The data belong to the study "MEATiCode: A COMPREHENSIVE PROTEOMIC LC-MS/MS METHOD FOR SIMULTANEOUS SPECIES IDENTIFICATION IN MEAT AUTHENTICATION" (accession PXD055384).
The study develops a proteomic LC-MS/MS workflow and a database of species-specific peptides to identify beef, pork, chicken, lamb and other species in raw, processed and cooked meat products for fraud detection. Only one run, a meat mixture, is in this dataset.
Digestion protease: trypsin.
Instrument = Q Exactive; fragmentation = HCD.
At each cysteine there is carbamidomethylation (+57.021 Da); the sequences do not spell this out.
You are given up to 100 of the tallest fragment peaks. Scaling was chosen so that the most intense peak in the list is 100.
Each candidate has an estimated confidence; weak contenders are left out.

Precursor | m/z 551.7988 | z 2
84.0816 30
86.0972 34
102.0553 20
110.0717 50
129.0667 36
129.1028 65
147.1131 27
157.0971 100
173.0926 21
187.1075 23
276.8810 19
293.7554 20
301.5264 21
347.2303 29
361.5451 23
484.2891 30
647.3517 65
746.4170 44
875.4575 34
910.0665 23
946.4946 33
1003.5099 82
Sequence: VGAEVYHSLK
Match confidence: high, 99%
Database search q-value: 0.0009
Organism: Gallus gallus
Fragment assignments:
  84.08 imm. K-NH3
  86.10 imm. L/I
  102.06 imm. E
  110.07 imm. H
  129.07 GA internal
  129.10 a2
  147.11 y1
  157.10 b2
  347.23 y3
  484.29 y4
  647.35 y5
  746.42 y6
  875.46 y7
  946.49 y8
  1003.51 y9